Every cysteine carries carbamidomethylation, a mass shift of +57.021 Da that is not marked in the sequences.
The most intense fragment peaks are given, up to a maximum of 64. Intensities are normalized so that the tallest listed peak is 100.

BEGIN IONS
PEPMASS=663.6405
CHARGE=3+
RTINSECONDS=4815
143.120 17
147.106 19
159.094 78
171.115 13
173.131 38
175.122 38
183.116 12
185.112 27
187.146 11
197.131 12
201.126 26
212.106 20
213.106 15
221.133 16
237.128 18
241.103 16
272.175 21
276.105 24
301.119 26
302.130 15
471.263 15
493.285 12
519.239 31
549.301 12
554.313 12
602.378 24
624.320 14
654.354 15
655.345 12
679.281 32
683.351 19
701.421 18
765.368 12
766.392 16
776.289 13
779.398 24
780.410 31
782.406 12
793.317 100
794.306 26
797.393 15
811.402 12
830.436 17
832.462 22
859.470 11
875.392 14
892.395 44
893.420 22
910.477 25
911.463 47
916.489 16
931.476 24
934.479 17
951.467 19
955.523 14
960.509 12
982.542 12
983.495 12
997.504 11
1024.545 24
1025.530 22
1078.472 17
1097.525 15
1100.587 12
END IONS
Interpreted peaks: 175.12 (y(1)) | 272.18 (y(2)) | 519.24 (y(4)) | 679.28 (y(5)) | 793.32 (y(6)) | 892.40 (y(7)) | 1078.47 (y(8)) | 212.11 (b(3)) | 493.29 (b(6)) | 624.32 (b(7)) | 782.41 (b(9)) | 1097.53 (b(11)) | 776.29 (y(6)-NH3) | 159.09 (immonium W)
Peptide matches:
1) GGPPLAMASEWVNCSCPR (prob. 0.99)
Mods: only the fixed ones
Chemical formula: C83H129N25O26S3
Calculated monoisotopic mass: 1987.8703 Da
Precursor error: +14.8 ppm
Explained intensity: 33%
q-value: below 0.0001
Source protein: Leucine--tRNA ligase, mitochondrial (LARS2, Q15031)
Location: 491-508
Species: Homo sapiens
Order not shown by the fragments: G1-P3, P4-A6, A8-S9, S15-C16

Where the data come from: The sample was taken from Homo sapiens. Sample conditions: strain: HK-2; material: cells. The sample was digested using trypsin. Instrument and fragmentation method: Q Exactive, HCD.